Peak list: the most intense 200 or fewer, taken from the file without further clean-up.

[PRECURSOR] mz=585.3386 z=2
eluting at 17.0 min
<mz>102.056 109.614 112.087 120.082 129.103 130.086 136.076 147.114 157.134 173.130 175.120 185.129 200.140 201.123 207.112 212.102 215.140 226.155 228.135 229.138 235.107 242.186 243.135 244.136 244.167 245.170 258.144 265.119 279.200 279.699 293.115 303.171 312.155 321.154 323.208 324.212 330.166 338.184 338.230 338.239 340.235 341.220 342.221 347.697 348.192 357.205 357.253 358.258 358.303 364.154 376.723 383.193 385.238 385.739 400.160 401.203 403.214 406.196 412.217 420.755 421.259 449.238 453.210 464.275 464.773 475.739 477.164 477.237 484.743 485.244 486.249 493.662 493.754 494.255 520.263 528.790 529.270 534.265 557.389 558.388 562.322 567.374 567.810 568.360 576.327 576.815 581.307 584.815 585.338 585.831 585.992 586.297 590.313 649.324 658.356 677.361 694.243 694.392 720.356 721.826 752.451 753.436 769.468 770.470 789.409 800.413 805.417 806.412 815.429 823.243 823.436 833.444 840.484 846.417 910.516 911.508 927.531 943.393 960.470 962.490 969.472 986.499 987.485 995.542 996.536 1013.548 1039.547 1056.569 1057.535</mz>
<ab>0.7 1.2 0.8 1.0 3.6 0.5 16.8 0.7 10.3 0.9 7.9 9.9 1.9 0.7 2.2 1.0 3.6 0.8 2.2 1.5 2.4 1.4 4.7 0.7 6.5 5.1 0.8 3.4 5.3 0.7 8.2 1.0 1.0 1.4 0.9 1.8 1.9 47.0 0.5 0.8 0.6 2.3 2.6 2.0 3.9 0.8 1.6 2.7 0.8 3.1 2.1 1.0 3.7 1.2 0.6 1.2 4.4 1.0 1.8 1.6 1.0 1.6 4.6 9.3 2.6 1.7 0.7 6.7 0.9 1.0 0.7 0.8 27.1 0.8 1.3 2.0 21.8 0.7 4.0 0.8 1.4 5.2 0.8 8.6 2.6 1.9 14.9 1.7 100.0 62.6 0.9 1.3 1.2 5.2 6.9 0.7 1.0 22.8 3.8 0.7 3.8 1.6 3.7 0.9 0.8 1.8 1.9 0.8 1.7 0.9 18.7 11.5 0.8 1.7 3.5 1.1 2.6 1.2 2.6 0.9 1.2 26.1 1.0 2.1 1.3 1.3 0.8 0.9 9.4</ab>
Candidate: IESAPDLLRR - probable, 90%
Calculated mass: 1168.6564 Da
Error: +5.3 ppm
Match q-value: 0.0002
Precursor neutral mass: 1168.663 Da
Assigned peaks: 175.12 [y1 +R], 557.39 [y4 +LLR], 769.47 [y6 +PD], 385.24 [y6^2+], 420.76 [y7^2+ +A], 927.53 [y8 +S], 464.28 [y8^2+], 1056.57 [y9 +E], 528.79 [y9^2+], 243.14 [b2 +IE], 330.17 [b3 +S], 401.20 [b4 +A], 995.54 [b9], 752.45 [y6-NH3], 376.72 [y6-NH3^2+], 910.52 [y8-NH3], 1039.55 [y9-NH3], 312.16 [b3-H2O], 383.19 [b4-H2O], 215.14 [a2], 576.33 [p-H2O^2+], 576.82 [p-NH3^2+], 585.34 [p^2+], 102.06 [imm(E)], 112.09 [imm(R-NH3)], 244.14 [b2 M+1], 385.74 [y6^2+ M+1], 421.26 [y7^2+ M+1], 464.77 [y8^2+ M+1], 558.39 [y4 M+1], 770.47 [y6 M+1]
Further peaks fit a co-eluting peptide: LAYEIKDYR (2+), giving 185.13 [b2], 338.18 [y2], 348.19 [b3], 453.21 [y3], 477.24 [b4], 581.31 [y4], 694.39 [y5], 823.44 [y6], 833.44 [b7], 986.50 [y7], 1057.54 [y8]

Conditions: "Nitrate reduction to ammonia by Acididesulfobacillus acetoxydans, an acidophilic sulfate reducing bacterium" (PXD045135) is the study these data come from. organism=Acididesulfobacillus acetoxydans. Sample conditions: strain: DSM 29876; material: cells; medium: anoxic basal medium with glycerol and yeast extract; time: mid-exponential phase; treatment: nitrate as electron acceptor (20 mM nitrate). The enzyme used for digestion was trypsin. Spectra were acquired by HCD fragmentation; the instrument was Orbitrap Exploris 480.